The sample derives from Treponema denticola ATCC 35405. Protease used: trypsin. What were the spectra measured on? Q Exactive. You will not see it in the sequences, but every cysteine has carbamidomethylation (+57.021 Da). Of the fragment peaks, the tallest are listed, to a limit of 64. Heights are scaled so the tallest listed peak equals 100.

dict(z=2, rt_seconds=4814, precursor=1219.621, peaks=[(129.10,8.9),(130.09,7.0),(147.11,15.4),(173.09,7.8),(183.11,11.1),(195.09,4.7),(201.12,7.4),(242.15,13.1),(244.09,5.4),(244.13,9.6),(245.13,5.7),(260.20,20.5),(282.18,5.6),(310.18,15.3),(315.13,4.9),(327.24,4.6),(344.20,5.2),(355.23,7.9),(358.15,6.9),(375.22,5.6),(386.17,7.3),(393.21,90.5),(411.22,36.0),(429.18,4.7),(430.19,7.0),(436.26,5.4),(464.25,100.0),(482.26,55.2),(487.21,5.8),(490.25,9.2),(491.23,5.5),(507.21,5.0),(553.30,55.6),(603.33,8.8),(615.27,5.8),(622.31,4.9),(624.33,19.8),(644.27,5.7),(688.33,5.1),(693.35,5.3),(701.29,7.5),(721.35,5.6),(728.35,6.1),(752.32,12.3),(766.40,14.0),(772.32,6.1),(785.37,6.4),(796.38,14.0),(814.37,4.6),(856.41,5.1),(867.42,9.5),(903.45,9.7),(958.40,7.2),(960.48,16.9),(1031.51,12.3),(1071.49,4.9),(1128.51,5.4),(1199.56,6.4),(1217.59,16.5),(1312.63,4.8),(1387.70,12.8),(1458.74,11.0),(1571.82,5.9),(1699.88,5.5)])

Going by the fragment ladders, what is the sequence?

For precursor m/z 1219.621 and charge 2+: neutral mass 2437.227 Da.

y ladder (C-terminus first), start = water + proton (19.018):
y1 147.11: +128.09 = K
y2 260.20: +113.09 = L/I
y3 375.22: +115.02 = D
y4 490.25: +115.03 = D
y5 603.33: +113.08 = L/I
y6 766.40: +163.07 = Y
y7 903.45: +137.05 = H
y8 960.48: +57.03 = G
y9 1031.51: +71.03 = A
y10 1217.59: +186.08 = W
y12 1387.70: +170.11 = possibly A + V, or G + L/I (order not shown)
y13 1458.74: +71.04 = A
y14 1571.82: +113.08 = L/I
y(n) 1699.88: +128.06 = possibly Q, or A + G (order not shown)
Remaining mass between the last y ion and MH+: 738.35 = residues left unassigned

b ladder (N-terminus first), start = proton (1.007):
b(n) 310.18: +309.17 = residues left unassigned
b(n) 411.22: +101.04 = T
b(n) 482.26: +71.04 = A
b(n) 553.30: +71.04 = A
b(n) 624.33: +71.03 = A
b(n) 796.38: +172.05 = possibly D + G (order not shown)
b(n) 867.42: +71.04 = A

The complement of y 1699.88 lies 115.03 from b 624.33: D
The complement of y 1699.88 lies 57.02 from b 796.38: G

Putting the steps together: [309.17 Da]TAAADGALA[170.11 Da]WAGHYLDDLK. This is not a full sequence. Each L may be isoleucine.

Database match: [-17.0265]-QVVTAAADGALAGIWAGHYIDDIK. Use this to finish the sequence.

309.17 Da is [-17.0265]-QVV, whose residues add up to 309.169.
170.11 Da is GI, whose residues add up to 170.106.
Whole peptide: calculated 2437.228 Da, measured 2437.227.

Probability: 0.99
Marked peaks: 464.25 -> b5-H2O+; 393.21 -> b4-H2O+; 553.30 -> b6+; 482.26 -> b5+; 411.22 -> b4+; 260.20 -> y2+; 624.33 -> b7+; 960.48 -> y8+; 1217.59 -> y10+; 147.11 -> y1+; 310.18 -> b3+; 766.40 -> y6+; 796.38 -> b9+; 242.15 -> internal GAL; 1387.70 -> y12+; 1031.51 -> y9+; 183.11 -> a2+; 1458.74 -> y13+; 903.45 -> y7+; 244.13 -> internal TAA; 867.42 -> b10+; 490.25 -> y4+; 129.10 -> y1-H2O+; 603.33 -> y5+; 355.23 -> internal LAGI; 173.09 -> internal TA; 201.12 -> internal VT; 130.09 -> y1-NH3+; 358.15 -> internal GHY; 1571.82 -> y14+; 721.35 -> b8-H2O+; 375.22 -> y3+; 282.18 -> a3+; 1699.88 -> y16+; 244.09 -> internal ADG; 507.21 -> internal YIDD; 315.13 -> internal AADG; 429.18 -> internal AGHY; 195.09 -> internal GH